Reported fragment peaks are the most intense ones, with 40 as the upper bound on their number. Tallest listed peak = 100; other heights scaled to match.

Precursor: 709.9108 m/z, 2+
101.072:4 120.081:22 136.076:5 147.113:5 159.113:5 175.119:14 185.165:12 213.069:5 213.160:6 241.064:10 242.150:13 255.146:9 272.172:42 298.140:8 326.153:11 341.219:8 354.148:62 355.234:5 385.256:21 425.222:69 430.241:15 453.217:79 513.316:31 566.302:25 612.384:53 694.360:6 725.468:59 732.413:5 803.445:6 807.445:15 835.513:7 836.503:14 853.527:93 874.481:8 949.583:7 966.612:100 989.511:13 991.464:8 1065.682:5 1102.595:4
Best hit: C(pyrocam)PLVLQLVQLPR
Reliability: likely, 75%
Labelled peaks: 101.072: imm Q | 175.119: y1 | 185.165: int LV-CO | 213.069: a2 | 213.160: int LV | 241.064: b2 | 242.150: int LQ | 255.146: y2-NH3 | 272.172: y2 | 326.153: a3 | 341.219: int VLQ | 354.148: b3 | 355.234: int LQL | 385.256: y3 | 425.222: a4 | 453.217: b4 | 513.316: y4 | 566.302: b5 | 612.384: y5 | 694.360: b6 | 725.468: y6 | 807.445: b7 | 836.503: y7-NH3 | 853.527: y7 | 949.583: y8-NH3 | 966.612: y8 | 1065.682: y9

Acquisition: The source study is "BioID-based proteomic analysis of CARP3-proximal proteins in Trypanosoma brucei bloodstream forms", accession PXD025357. Source organism: Trypanosoma brucei. Sample conditions: material: cells; time: bloodstream form. The proteins underwent trypsin digestion. MS instrument: Q Exactive. Processing: isotope clusters collapsed and converted to charge 1; other peaks left as measured.